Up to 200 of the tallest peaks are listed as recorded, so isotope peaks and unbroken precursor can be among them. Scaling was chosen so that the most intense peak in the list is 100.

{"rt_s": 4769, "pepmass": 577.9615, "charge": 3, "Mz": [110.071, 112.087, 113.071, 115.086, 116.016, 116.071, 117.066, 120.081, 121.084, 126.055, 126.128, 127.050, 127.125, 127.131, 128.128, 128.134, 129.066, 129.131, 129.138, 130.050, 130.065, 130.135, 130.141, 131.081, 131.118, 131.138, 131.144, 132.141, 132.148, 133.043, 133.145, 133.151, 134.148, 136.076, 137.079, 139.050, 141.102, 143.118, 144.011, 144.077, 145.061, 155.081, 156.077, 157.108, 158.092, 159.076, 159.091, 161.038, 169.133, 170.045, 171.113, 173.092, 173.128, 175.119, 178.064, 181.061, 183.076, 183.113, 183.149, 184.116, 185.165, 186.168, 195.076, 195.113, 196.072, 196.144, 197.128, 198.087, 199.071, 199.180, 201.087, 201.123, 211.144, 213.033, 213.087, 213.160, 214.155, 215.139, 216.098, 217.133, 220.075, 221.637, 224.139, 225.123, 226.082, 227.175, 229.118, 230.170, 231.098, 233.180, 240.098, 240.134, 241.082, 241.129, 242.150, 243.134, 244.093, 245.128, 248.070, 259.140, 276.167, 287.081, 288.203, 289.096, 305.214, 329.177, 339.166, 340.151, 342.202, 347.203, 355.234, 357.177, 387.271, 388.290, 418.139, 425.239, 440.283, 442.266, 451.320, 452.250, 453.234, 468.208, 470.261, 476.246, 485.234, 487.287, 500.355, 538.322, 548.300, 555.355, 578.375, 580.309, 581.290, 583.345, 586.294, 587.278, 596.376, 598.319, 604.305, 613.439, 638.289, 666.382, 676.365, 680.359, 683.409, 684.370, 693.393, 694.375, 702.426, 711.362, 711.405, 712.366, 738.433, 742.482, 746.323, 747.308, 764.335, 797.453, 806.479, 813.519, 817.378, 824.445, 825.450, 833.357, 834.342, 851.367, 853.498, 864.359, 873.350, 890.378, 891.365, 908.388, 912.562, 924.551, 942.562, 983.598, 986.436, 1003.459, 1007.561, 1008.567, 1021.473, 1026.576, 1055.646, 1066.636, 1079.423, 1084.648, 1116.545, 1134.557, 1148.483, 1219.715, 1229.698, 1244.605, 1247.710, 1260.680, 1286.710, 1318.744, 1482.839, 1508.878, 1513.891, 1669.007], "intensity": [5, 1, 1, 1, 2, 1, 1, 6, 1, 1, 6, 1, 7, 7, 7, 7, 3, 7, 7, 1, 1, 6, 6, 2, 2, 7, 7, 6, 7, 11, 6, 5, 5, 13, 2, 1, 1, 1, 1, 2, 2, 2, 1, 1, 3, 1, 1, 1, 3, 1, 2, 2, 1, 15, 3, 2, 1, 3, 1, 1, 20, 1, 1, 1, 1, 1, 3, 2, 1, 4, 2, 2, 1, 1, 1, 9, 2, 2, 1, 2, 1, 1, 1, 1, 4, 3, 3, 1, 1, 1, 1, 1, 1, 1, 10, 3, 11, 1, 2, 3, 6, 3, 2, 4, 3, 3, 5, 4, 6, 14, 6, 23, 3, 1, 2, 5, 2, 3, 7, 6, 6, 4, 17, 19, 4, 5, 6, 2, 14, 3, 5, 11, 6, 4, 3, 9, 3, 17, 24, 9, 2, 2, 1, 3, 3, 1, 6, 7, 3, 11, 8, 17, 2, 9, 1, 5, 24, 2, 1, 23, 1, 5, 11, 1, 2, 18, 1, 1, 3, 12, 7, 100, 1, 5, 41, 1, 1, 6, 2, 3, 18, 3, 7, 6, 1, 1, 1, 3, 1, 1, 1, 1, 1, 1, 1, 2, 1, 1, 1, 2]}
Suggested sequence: QDLLQLLGSC(+57.02)QEATR (prob. 99%)
Monoisotopic mass: 1730.8621 Da | Precursor error: +0.3 ppm | Matched intensity: 61% | From protein: UMP-CMP kinase 2, mitochondrial (Cmpk2, D3ZC63) | Location: 144-158 | Taxon: Rattus norvegicus | Precursor neutral mass: 1730.863 Da | Residues the ladder does not order: Q1-D2
Ions assigned: 175.119 y1, 276.167 y2, 347.203 y3, 476.246 y4, 604.305 y5, 764.335 y6, 851.367 y7, 908.388 y8, 1021.473 y9, 1134.557 y10, 244.093 b2, 357.177 b3, 470.261 b4, 598.319 b5, 711.405 b6, 157.108 y1-H2O, 158.092 y1-NH3, 259.140 y2-NH3, 586.294 y5-H2O, 587.278 y5-NH3, 746.323 y6-H2O, 747.308 y6-NH3, 833.357 y7-H2O, 834.342 y7-NH3, 890.378 y8-H2O, 891.365 y8-NH3, 1003.459 y9-H2O, 1116.545 y10-H2O, 1244.605 y11-H2O, 226.082 b2-H2O, 339.166 b3-H2O, 340.151 b3-NH3, 452.250 b4-H2O, 453.234 b4-NH3, 580.309 b5-H2O, 581.290 b5-NH3, 693.393 b6-H2O, 694.375 b6-NH3, 806.479 b7-H2O, 216.098 a2, 442.266 a4, 683.409 a6, 117.066 GS-CO internal, 127.050 GS-H2O internal, 143.118 LG-CO internal, 145.061 GS internal, 155.081 AT-H2O internal, 171.113 LG internal, 173.092 AT internal, 183.076 EA-H2O internal, 199.180 LL-CO internal, 201.087 EA internal, 201.123 DL-CO internal, 214.155 LQ-CO internal, 220.075 SC(+57.02)-CO internal, 227.175 LL internal, 229.118 DL internal, 242.150 LQ internal, 248.070 SC(+57.02) internal, 289.096 C(+57.02)Q internal, 342.202 DLL internal, 355.234 LLQ internal, 418.139 C(+57.02)QE internal, 112.087 R-NH3 immonium, 133.043 C(cam) immonium, 126.128 tag reporter, 127.125 tag reporter, 127.131 tag reporter, 128.128 tag reporter, 128.134 tag reporter, 129.131 tag reporter, 129.138 tag reporter, 130.135 tag reporter, 130.141 tag reporter, 131.138 tag reporter, 131.144 tag reporter, 132.141 tag reporter, 132.148 tag reporter, 133.145 tag reporter, 133.151 tag reporter, 134.148 tag reporter

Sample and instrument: The sample material stems from Rattus norvegicus. The sample was digested using trypsin. Instrument of acquisition: Q Exactive HF.